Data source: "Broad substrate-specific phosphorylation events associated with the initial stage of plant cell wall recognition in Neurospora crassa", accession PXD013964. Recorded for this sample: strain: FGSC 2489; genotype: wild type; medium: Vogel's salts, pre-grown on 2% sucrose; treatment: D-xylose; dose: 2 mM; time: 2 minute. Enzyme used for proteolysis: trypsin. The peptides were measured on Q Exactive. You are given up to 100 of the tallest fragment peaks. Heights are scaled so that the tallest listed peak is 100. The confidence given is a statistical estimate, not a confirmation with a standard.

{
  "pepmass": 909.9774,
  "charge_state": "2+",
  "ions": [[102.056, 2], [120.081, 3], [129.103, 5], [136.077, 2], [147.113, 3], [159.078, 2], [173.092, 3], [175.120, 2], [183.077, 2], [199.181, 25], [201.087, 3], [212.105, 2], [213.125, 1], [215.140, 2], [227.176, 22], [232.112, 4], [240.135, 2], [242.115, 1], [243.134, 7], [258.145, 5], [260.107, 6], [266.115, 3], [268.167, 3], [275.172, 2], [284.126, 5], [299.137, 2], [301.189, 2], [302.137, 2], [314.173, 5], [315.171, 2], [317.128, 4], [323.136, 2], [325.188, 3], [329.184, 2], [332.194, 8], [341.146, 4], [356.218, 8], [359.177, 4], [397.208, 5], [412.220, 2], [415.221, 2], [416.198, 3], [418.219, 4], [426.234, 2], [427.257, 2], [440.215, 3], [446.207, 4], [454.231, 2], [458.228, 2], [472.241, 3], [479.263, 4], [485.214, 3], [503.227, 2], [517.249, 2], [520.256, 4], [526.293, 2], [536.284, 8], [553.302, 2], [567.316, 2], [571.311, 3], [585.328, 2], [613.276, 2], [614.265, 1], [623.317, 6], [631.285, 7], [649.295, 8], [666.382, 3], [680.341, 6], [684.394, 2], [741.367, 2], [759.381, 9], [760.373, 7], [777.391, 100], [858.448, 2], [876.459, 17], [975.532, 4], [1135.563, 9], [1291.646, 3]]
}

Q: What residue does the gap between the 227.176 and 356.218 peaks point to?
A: The difference is 129.042, which corresponds to glutamate (E), residue mass 129.043.

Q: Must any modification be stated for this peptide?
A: Affirmative: carbamidomethylation on C8.

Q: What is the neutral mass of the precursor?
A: Using (m/z − 1.00728) × 2, the mass is 1817.940 Da.

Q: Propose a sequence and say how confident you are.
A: LLEATGVC(+57.02)VVPGSGFGQK, probability 0.99

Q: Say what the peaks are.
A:
777.391,y8
199.181,a2
227.176,b2
876.459,y9
759.381,y8-H2O
1135.563,y11
332.194,y3
356.218,b3
536.284,y5
243.134,int(LE)
623.317,y6
680.341,y7
260.107,int(VC(+57.02))
258.145,y2-NH3
284.126,int(EAT-H2O)
129.103,y1-H2O
314.173,int(LEA)
446.207,int(PGSGF)
359.177,int(VC(+57.02)V)
317.128,int(GVC(+57.02))
479.263,y4
975.532,y10
232.112,int(VC(+57.02)-CO)
201.087,int(EA)
416.198,int(GVC(+57.02)V)
173.092,int(AT)
1291.646,y13
120.081,immonium F
666.382,b7-H2O
147.113,y1
858.448,y9-H2O
302.137,int(EAT)
215.140,int(LE-CO)
585.328,b6
329.184,int(ATGV)
427.257,b4
503.227,int(PGSGFG)
299.137,int(PGSG)
183.077,int(EA-H2O)
315.171,y3-NH3
415.221,int(LEAT)
275.172,y2
567.316,b6-H2O
684.394,b7
102.056,immonium E
159.078,int(TG)
242.115,int(PGS)

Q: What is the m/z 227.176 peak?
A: You are looking at b2 at m/z 227.176, which corresponds to the first 2 residues (LL), charge 1+.

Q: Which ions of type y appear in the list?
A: y1, y2, y3, y4, y5, y6, y7, y8, y9, y10, y11 and y13.

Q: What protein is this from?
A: Glutamate pyruvate transaminase (ala, Q7RZ96), residues 516 to 533.

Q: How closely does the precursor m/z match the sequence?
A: The calculated m/z comes out at 909.9746, for an error of +3.1 ppm.